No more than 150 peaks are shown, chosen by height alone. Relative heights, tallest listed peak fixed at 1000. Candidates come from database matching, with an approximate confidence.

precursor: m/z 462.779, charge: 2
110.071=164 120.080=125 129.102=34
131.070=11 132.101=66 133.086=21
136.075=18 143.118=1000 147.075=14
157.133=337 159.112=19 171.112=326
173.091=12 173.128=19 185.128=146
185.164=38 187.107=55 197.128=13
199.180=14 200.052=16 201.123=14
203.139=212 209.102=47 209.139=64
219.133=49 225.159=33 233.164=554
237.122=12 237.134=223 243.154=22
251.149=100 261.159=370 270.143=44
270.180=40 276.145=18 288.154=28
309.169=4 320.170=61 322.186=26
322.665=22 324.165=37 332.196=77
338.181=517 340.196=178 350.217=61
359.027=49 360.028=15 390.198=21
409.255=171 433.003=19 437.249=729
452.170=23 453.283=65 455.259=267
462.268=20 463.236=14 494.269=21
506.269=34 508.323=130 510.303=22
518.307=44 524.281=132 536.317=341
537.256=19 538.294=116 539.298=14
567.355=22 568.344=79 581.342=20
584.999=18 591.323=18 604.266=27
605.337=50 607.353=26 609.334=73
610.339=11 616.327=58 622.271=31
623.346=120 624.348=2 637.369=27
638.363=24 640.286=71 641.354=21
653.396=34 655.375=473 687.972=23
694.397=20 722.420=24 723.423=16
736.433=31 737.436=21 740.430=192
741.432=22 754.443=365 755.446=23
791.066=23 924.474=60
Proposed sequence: GLVSIHVSL
Probability: 99%
Modified residues: none
Molecular formula: C42H73N11O12
Explained intensity: 46%
Protein match: Protein-arginine deiminase type-2 (PADI2, Q9Y2J8)
Protein positions: 264-272
Precursor neutral mass: 923.543 Da
Order not fixed by the main ion series: G1-L2
Peak labels: immonium H (110.071); y1 (132.101); a2 (143.118); b2 (171.112); y2-H2O (201.123); y2 (219.133); b3 (270.180); internal SIH-H2O (320.170); internal HVS (324.165); internal SIH (338.181); internal IHV (350.217); y4-H2O (437.249); y4 (455.259); y5 (568.344); b6 (607.353); y6-H2O (637.369); y6 (655.375); y7-H2O (736.433); y7-H2O isotope (737.436); y7 (754.443); y7 isotope (755.446)
Probable co-eluting peptide: ALSSLIHAL, charge 2, m/z 462.78; its peaks: b2 (185.128); y2 (203.139); y3 (340.196); y4 (453.283); y6 (653.396); b7 (722.420); y7 (740.430)

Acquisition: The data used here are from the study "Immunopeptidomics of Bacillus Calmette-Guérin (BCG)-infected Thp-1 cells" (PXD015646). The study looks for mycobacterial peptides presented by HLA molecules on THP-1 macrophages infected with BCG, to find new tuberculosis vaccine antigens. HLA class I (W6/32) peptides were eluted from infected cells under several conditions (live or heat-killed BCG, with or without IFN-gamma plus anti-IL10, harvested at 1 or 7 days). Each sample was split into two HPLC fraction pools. Experimental condition: organism: Homo sapiens infected with Mycobacterium bovis BCG; strain: THP-1; material: macrophage-like cells (PMA-differentiated); treatment: infection with BCG-GFP; extract: HLA class I-bound peptides (W6/32 immunoprecipitation); fraction: pooled odd HPLC fractions. The experiment did not involve protease digestion of the sample. Spectrometer: Orbitrap Fusion Lumos.